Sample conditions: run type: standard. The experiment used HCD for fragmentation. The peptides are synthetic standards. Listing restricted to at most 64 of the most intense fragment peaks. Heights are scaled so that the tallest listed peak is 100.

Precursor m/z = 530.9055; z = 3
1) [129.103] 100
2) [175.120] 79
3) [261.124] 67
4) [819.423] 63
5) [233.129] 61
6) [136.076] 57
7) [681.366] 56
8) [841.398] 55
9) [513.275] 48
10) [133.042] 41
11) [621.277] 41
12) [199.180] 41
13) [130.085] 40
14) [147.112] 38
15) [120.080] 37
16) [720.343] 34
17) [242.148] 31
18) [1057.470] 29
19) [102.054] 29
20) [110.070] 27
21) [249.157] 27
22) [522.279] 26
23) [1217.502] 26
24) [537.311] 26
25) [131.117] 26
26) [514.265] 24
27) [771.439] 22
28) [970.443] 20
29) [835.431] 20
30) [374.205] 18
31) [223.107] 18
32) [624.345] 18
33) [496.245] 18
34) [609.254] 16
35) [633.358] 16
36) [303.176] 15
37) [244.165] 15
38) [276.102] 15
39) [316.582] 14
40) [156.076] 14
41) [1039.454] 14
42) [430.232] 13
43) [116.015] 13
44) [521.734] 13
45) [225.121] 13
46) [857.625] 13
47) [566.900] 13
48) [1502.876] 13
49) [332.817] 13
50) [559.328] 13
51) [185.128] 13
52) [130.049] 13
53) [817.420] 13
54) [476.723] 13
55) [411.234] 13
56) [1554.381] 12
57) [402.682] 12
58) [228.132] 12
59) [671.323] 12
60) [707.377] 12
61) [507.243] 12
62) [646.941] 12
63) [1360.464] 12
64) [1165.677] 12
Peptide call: PYIC[+57.0215]SEC[+57.0215]GSSFRK (99%)
Modifications: carbamidomethylation on C4 and carbamidomethylation on C7
Elemental formula: C67H103N19O22S2
Monoisotopic mass: 1589.6966 Da
Mass error: -1.2 ppm
Explained intensity: 48%
Ions assigned: 147.112: y(1) +K, 537.311: y(4) +SFR, 624.345: y(5) +S, 681.366: y(6) +G, 841.398: y(7) +C[+57.0215], 970.443: y(8) +E, 1057.470: y(9) +S, 1217.502: y(10) +C[+57.0215], 609.254: y(10) 2+, 261.124: b(2) +PY, 374.205: b(3) +I, 621.277: b(5) +C[+57.0215]S, 129.103: y(1)-H2O, 130.085: y(1)-NH3, 476.723: y(8)-H2O 2+, 1039.454: y(9)-H2O, 233.129: a(2), 102.054: imm E, 120.080: imm F, 133.042: imm C(cam), 136.076: imm Y